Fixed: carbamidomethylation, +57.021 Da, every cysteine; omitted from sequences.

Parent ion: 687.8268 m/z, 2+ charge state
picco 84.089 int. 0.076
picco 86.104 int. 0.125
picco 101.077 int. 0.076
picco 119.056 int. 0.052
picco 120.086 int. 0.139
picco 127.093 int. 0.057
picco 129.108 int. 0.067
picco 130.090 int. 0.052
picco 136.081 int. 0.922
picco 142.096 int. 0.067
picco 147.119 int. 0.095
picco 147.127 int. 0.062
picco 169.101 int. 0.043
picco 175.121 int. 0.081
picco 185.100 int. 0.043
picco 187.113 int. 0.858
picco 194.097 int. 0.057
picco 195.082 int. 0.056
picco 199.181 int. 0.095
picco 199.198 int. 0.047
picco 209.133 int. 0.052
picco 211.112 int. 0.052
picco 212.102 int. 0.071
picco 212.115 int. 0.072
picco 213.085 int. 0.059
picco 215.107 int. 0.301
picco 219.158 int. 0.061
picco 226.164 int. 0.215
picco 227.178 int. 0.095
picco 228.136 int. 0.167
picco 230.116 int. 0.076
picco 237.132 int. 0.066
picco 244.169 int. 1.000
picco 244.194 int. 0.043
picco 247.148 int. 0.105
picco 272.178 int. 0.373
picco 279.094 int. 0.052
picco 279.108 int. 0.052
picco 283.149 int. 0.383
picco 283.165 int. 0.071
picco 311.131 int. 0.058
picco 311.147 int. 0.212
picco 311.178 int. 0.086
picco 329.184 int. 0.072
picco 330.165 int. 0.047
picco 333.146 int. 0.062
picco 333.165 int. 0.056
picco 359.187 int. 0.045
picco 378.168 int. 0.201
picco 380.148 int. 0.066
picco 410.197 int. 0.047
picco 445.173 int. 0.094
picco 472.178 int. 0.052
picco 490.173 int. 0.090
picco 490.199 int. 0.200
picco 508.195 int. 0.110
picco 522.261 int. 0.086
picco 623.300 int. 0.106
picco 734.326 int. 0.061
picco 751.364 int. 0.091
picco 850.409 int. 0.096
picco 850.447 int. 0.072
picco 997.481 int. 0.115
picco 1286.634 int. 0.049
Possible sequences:
1. DVYFVQTYDPK, probability 0.99
Chemical formula: C65H91N13O20; Mass error: -8.2 ppm; Matched intensity: 37%; Bonds covered: 8 of 10; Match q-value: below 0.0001; Precursor neutral mass: 1373.639 Da; Order taken from the database: D1-V2, P10-K11
Annotation:
ion	m/z
y2	244.169
y3	359.187
y4	522.261
y5	623.300
y6	751.364
y7	850.447
y8	997.481
b2	215.107
b3	378.168
y1-NH3	130.090
b6-H2O	734.326
a2	187.113
int(VQT-H2O)	311.178
int(VQT)	329.184
int(TYD)	380.148

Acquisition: Peptides were generated by digestion with trypsin.